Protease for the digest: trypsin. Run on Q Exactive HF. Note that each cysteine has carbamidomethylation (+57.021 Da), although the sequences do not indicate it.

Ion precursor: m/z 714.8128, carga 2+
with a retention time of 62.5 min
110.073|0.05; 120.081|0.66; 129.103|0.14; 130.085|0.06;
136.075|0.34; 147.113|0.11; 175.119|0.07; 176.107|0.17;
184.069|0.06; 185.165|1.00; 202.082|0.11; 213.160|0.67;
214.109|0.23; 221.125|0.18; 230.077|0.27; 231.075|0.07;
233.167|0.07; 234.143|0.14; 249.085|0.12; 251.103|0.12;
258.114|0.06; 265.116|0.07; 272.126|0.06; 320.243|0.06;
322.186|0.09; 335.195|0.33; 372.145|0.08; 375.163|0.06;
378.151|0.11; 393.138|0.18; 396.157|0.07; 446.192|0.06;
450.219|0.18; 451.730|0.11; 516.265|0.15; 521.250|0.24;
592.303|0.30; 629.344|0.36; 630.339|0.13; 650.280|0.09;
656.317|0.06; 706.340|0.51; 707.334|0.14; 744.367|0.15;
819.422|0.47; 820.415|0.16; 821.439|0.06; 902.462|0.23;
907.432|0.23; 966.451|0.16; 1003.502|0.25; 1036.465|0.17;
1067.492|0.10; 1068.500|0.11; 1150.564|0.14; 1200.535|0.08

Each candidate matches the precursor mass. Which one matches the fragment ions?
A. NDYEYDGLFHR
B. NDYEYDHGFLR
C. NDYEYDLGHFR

Chosen: C (NDYEYDLGHFR).

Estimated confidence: 99%
What each peak is: y1 175.119, y2 322.186, y4 516.265, y5 629.344, y6 744.367, y7 907.432, y8 1036.465, b2 230.077, b3 393.138, a2 202.082, immonium H 110.073, immonium F 120.081, immonium Y 136.075
Apparently also in the isolation window: VLFTM(+15.99)INAADTSK (2+), giving y1 147.113, b2 213.160, y2 234.143, y4 450.219, y5 521.250, y8 819.422, y9 966.451, y10 1067.492